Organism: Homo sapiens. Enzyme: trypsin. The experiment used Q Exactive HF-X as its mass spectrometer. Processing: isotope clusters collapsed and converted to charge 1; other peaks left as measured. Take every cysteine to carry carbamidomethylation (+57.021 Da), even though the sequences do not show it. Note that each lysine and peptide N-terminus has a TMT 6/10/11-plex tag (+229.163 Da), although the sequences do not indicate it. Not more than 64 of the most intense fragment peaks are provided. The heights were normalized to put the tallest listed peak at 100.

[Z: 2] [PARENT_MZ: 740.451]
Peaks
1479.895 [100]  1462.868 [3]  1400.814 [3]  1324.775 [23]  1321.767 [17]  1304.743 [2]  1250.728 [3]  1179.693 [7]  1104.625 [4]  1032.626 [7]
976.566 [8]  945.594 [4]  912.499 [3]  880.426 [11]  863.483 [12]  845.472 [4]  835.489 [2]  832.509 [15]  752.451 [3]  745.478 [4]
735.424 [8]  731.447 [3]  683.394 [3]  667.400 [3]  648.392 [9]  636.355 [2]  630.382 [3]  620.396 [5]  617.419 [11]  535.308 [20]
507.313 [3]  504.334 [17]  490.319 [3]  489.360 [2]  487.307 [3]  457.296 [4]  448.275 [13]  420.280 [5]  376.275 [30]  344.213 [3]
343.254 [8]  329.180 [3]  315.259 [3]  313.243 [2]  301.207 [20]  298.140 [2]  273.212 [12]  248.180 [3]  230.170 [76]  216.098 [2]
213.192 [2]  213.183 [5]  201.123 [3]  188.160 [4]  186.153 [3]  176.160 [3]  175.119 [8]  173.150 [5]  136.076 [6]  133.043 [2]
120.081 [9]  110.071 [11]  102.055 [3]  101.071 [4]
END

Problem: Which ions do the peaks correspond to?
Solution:
y1+ 376.275
y2+ 504.334
y3+ 617.419
y4+ 745.478
y5+ 832.509
y6+ 945.594
y7+ 1032.626
y8+ 1179.693
b1+ 301.207
b2+ 448.275
b3+ 535.308
b4+ 648.392
b5+ 735.424
b6+ 863.483
b7+ 976.566
b8+ 1104.625
y2-NH3+ 487.307
b4-H2O+ 630.382
b6-H2O+ 845.472
a1+ 273.212
a2+ 420.280
a3+ 507.313
a4+ 620.396
a6+ 835.489
precursor-H2O++ 731.447
precursor+ 1479.895
internal ISQ 329.180
Q immonium 101.071
F immonium 120.081
intact tag 230.170

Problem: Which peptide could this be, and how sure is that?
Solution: AFSISQLQK
Reliability: confident

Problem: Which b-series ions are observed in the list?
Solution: b1, b2, b3, b4, b5, b6, b7 and b8.

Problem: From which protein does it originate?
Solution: Cytochrome P450 7B1 (CYP7B1, O75881), residues 122 to 130.

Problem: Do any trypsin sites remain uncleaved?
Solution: No, none.

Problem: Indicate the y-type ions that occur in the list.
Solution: y1, y2, y3, y4, y5, y6, y7 and y8.